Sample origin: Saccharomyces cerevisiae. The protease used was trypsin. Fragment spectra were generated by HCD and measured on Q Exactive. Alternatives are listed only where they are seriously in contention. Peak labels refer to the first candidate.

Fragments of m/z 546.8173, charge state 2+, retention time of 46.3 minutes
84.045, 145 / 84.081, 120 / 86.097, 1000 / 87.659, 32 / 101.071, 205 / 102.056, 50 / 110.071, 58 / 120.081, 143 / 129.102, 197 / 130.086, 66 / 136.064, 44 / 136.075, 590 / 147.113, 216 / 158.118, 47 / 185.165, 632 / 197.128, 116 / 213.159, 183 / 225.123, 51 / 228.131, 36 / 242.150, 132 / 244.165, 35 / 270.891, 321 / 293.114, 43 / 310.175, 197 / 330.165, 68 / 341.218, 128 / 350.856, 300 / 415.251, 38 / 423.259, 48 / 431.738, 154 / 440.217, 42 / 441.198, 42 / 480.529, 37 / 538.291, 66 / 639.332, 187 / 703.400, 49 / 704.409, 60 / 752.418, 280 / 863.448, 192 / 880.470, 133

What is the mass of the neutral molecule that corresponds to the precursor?
The value is 1091.620 Da, the product of (m/z − 1.00728) and 2.

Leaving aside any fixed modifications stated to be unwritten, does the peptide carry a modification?
Nope.

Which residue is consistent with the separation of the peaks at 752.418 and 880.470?
Spacing 128.052 -> glutamine (Q), residue mass 128.059.

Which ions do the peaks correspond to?
y1 +K	147.113
y2 +Y	310.175
y3 +I	423.259
y4 +D	538.291
y5 +T	639.332
y6 +I	752.418
y7 +Q	880.470
b2 +VL	213.159
b3 +Q	341.218
y1-H2O	129.102
y1-NH3	130.086
y7-NH3	863.448
y7-H2O²⁺	431.738
a2	185.165
internal-LQ	242.150
internal-ITD	330.165
Imm-Q-NH3	84.045
Imm-K-NH3	84.081
Imm-L/I	86.097
Imm-Q	101.071
Imm-Y	136.075

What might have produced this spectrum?
VLQITDIYK
ID confidence: almost certain

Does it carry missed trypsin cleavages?
None present.

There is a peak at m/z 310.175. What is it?
At m/z 310.175: y2, corresponding to the last 2 residues (YK), charge 1+.

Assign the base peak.
The identity of the m/z 86.097 peak is Imm-L/I: the immonium ion of leucine or isoleucine.

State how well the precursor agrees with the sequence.
Theoretical m/z = 546.8186, thus error = -2.4 ppm.